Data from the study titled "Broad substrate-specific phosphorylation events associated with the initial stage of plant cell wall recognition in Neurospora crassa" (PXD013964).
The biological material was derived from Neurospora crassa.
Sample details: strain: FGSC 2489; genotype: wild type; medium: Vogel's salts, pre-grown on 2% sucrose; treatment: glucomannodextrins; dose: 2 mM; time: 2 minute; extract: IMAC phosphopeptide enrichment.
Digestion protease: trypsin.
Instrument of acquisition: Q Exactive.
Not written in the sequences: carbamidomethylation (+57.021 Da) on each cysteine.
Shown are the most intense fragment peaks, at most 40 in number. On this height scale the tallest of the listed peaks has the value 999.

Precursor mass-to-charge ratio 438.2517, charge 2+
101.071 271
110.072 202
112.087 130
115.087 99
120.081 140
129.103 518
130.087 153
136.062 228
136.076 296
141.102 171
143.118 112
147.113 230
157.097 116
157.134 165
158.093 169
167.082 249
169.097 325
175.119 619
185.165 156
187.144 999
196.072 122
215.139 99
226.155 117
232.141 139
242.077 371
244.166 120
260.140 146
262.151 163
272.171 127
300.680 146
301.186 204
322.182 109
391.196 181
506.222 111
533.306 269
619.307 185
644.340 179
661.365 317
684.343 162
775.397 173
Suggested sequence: TLQSTLGR - high
Chemical formula: C36H66N12O13; Precursor mass error: +1.8 ppm; Order not shown by the fragments: T1-L2, S4-L6
Fragment matches:
- y1, 175.119
- y2, 232.141
- y5, 533.306
- y6, 661.365
- b2, 215.139
- y1-17, 158.093
- y6-17, 644.340
- y6-18(2+), 322.182
- a2, 187.144
- imm. Q, 101.071
- imm. R-17, 112.087